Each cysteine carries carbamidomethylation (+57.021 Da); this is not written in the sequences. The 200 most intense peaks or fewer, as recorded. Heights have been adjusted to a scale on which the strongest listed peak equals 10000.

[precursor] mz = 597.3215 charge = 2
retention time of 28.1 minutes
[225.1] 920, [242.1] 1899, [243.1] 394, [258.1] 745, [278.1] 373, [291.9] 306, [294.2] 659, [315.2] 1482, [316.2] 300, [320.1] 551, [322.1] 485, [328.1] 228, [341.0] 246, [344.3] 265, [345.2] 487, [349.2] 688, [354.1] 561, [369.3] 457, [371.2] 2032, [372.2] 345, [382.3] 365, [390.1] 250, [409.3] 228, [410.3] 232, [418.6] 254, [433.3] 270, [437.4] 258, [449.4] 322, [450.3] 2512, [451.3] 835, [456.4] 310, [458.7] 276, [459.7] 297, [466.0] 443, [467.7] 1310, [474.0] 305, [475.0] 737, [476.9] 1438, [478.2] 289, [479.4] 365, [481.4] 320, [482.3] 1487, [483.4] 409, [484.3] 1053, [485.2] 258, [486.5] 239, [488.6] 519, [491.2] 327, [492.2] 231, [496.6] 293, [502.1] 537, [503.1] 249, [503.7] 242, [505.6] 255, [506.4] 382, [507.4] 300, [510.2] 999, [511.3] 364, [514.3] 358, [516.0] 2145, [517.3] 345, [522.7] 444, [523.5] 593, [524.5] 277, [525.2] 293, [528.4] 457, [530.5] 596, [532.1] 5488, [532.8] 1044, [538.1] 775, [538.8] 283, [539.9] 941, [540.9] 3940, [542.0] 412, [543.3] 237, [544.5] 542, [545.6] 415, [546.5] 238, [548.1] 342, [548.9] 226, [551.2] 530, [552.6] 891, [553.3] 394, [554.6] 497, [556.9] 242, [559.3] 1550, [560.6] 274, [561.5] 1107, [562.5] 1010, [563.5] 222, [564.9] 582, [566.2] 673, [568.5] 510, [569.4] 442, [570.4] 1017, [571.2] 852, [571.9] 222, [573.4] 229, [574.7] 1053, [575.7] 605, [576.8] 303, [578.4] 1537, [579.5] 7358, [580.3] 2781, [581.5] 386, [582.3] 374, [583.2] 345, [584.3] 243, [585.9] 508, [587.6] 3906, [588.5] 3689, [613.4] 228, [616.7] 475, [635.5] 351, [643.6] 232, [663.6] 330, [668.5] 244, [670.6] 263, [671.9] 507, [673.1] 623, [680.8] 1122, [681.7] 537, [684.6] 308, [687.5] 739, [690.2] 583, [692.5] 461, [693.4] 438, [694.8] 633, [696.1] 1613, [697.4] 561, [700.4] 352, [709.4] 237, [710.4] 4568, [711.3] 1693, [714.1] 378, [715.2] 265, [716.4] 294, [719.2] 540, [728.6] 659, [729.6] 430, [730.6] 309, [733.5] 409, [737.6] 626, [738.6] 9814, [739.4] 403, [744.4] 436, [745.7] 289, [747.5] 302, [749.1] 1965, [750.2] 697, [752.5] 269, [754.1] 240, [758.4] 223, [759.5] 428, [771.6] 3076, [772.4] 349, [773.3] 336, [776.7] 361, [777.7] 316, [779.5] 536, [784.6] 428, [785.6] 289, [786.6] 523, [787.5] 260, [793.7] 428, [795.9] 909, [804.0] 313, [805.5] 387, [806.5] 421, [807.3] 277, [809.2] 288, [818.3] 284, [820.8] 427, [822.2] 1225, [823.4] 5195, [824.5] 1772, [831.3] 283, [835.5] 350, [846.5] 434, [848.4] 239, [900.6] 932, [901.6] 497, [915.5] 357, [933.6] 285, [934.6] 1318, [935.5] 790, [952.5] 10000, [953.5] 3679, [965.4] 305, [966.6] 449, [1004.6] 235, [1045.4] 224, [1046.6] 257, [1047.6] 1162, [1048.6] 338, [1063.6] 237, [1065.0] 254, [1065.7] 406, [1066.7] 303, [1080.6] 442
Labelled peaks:
- 294.2: y(2)
- 450.3: y(3)
- 579.5: y(4)
- 710.4: y(5)
- 823.4: y(6)
- 952.5: y(7)
- 476.9: y(7)^2
- 540.9: y(8)^2
- 242.1: b(2)
- 371.2: b(3)
- 484.3: b(4)
- 744.4: b(6)
- 900.6: b(7)
- 1047.6: b(8)
- 225.1: b(2)-NH3
- 372.2: b(3)+i
- 451.3: y(3)+i
- 485.2: b(4)+i
- 580.3: y(4)+i
- 711.3: y(5)+i
- 824.5: y(6)+i
- 901.6: b(7)+i
- 953.5: y(7)+i
- 1048.6: b(8)+i
Proposed peptide: IQELMERFK
Confidence: 0.99
PTMs: none; Chemical formula: C53H88N14O15S; Error: +0.9 ppm; Matched intensity: 34%; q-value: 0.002; From protein: Succinate dehydrogenase flavoprotein subunit (sdhA, P08065); Protein positions: 479-487; Taxon: Bacillus subtilis; Neutral mass: 1192.628 Da; Residues the ladder does not order: none

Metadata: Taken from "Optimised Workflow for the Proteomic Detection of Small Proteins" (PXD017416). The specimen is from Bacillus subtilis subsp. subtilis str. 168. Peptides were generated by digestion with trypsin. Fragmented using CID. Expect fragment mass errors of up to 0.5 m/z.